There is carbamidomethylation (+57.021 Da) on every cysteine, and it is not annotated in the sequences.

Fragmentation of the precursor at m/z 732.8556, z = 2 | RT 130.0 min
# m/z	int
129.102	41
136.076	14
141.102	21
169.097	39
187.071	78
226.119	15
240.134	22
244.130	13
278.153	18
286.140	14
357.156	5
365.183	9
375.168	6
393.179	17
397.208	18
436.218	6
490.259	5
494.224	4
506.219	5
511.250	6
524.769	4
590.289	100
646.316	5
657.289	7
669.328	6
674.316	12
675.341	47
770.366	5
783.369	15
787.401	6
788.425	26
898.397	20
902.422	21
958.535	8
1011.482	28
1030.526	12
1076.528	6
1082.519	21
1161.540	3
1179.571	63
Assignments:
278.153 → y2
393.179 → y3
669.328 → y5
783.369 → y6
898.397 → y7
1011.482 → y8
1082.519 → y9
1179.571 → y10
590.289 → y10²⁺
187.071 → b2
286.140 → b3
375.168 → y3-H2O
365.183 → b4-H2O
436.218 → b5-H2O
141.102 → int(PA-CO)
169.097 → int(PA)
244.130 → int(DK)
397.208 → int(PALD)
511.250 → int(PALDN)
674.316 → int(PALDNY)
136.076 → Imm-Y
Ranked matches:
1. EGVPALDNYLDKM: confident
Mods: none; Formula: C64H101N15O22S; Monoisotopic mass: 1463.6966 Da; Error: +0.0 ppm; Bond coverage: 9 of 12; Organism: Caenorhabditis elegans; Observed mass: 1463.697 Da; Order not shown by the fragments: E1-G2, Y9-L10, K12-M13

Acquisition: This sample is of Caenorhabditis elegans origin. Sample conditions: material: whole worms; extract: tryptic digest of worm lysate. The digesting enzyme was trypsin. MS/MS acquired on Q Exactive.